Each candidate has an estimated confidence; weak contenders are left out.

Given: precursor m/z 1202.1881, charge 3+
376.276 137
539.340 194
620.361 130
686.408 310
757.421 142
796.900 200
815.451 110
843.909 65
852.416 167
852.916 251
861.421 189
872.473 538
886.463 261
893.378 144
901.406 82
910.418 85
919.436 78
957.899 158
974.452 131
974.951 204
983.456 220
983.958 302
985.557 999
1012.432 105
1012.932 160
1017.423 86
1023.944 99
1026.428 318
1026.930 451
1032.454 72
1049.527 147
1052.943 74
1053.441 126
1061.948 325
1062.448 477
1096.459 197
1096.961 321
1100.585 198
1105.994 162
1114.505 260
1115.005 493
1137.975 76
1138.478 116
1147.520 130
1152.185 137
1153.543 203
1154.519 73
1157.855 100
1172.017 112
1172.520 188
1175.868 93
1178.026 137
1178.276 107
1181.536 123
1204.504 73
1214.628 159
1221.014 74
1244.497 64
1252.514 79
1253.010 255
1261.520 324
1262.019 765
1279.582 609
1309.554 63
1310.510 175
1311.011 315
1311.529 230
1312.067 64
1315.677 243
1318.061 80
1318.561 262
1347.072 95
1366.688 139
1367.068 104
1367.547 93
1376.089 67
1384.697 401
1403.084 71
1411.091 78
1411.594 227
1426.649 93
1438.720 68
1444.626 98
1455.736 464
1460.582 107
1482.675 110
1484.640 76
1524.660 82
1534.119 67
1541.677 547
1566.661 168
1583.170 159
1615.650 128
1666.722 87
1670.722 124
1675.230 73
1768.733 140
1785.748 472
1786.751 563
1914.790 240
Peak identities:
* 376.28 = y1
* 539.34 = y2
* 686.41 = y3
* 815.45 = y4
* 872.47 = y5
* 985.56 = y6
* 1100.59 = y7
* 1214.63 = y8
* 1315.68 = y9
* 1482.68 = y10
* 910.42 = y13++
* 1032.45 = y15++
* 1221.01 = y18++
* 620.36 = b3
* 757.42 = b4
* 886.46 = b5
* 1049.53 = b6
* 1279.58 = b8
* 1426.65 = b9
* 1541.68 = b10
* 1670.72 = b11
* 1785.75 = b12
* 893.38 = b12++
* 1914.79 = b13
* 957.90 = b13++
* 1026.43 = b14++
* 1061.95 = b15++
* 1310.51 = b19++
* 1384.70 = y10-H3PO4
* 1455.74 = y11-H3PO4
* 796.90 = y12-H3PO4++
* 861.42 = y13-H3PO4++
* 901.41 = y13-H2O++
* 983.46 = y15-H3PO4++
* 1114.51 = y17-H3PO4++
* 1172.02 = y18-H3PO4++
* 1147.52 = b7-NH3
* 1524.66 = b10-NH3
* 1768.73 = b12-NH3
* 1017.42 = b14-H2O++
* 1052.94 = b15-H2O++
* 1053.44 = b15-NH3++
* 1096.46 = b16-H3PO4++
* 1261.52 = b19-H3PO4++
* 1318.06 = b20-H3PO4++
* 1411.09 = b22-H3PO4++
* 983.96 = y15-H3PO4++ isotope
* 1026.93 = b14++ isotope
* 1062.45 = b15++ isotope
* 1096.96 = b16-H3PO4++ isotope
* 1115.01 = y17-H3PO4++ isotope
* 1172.52 = y18-H3PO4++ isotope
* 1262.02 = b19-H3PO4++ isotope
* 1311.01 = b19++ isotope
* 1411.59 = b22-H3PO4++ isotope
* 1786.75 = b12 isotope
Best match: [+229.1629]-IYNHEYDDFDEDEHAS[+79.9663]TNDLGEFYK[+229.1629] (very strong, 98%)
Chemical formula: C151[13C]8H221N34[15N]2O58P
Error: +0.8 ppm
Share of listed intensity explained: 73%
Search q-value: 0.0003
Source protein: Transcription elongation factor SPT6, putative (PF3D7_1406200, Q8IM32)
Position in protein: 649-673
Observed mass: 3603.542 Da
Residues the ladder does not order: I1-N3

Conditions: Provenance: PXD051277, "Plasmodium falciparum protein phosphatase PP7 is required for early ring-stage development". The material is from Plasmodium falciparum 3D7. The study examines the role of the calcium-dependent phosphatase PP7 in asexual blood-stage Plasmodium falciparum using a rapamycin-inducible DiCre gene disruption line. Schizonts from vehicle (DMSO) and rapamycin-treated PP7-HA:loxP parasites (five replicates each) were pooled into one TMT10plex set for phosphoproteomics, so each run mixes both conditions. Sample details: strain: 3D7 DiCre PP7-HA:loxP; material: schizonts (saponin-lysed parasite pellet); medium: RPMI 1640 with Albumax II in human erythrocytes; extract: SMOAC phosphopeptide enrichment, basic reversed-phase fractionation; tmt channels: vehicle (DMSO) vs rapamycin-induced PP7 disruption, 5 each; fraction: fraction 4. Protease for the digest: trypsin. Instrument used: Orbitrap Eclipse. Fragmentation used: CID.